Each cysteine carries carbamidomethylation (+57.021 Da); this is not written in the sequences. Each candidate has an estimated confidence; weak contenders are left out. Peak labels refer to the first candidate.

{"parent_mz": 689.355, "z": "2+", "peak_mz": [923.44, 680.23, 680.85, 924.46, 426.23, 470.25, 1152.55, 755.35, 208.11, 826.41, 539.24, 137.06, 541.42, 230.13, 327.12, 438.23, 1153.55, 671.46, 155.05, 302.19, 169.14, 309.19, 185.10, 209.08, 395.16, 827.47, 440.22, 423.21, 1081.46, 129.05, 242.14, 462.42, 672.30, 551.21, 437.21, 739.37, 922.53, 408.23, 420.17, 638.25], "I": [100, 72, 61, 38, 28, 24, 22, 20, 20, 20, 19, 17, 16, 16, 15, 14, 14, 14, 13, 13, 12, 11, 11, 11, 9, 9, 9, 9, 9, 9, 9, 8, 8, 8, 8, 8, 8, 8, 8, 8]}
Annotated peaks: [(185.10, "y1+"), (242.14, "y2+"), (426.23, "y4+"), (539.24, "y5+"), (755.35, "y7+"), (826.41, "y8+"), (923.44, "y9+"), (462.42, "y9++"), (1152.55, "y11+"), (327.12, "b3+"), (420.17, "b8++"), (408.23, "y4-H2O+"), (208.11, "b2-H2O+"), (309.19, "b3-H2O+"), (437.21, "b4-H2O+"), (438.23, "b4-NH3+"), (680.23, "parent-H2O++"), (827.47, "y8+ 13C"), (924.46, "y9+ 13C"), (1153.55, "y11+ 13C")]
Top hit: QPTQPASELPSGR[+10.0083] [0.99]
Theoretical neutral mass: 1376.6924 Da
Intensity explained: 62%
Bond coverage: 9 of 12
From protein: Leucine-zipper-like transcriptional regulator 1 (LZTR1, Q8N653)
Residues: 376-388
Organism: Homo sapiens
Measured neutral mass: 1376.695 Da
Order not fixed by the main ion series: Q1-P2, S7-E8, P10-S11

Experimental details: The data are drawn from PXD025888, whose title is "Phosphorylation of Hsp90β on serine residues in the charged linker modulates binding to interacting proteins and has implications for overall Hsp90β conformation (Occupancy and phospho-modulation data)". The sample was taken from Homo sapiens. Acquisition instrument: Orbitrap Fusion. Fragment tolerance: 0.5 m/z.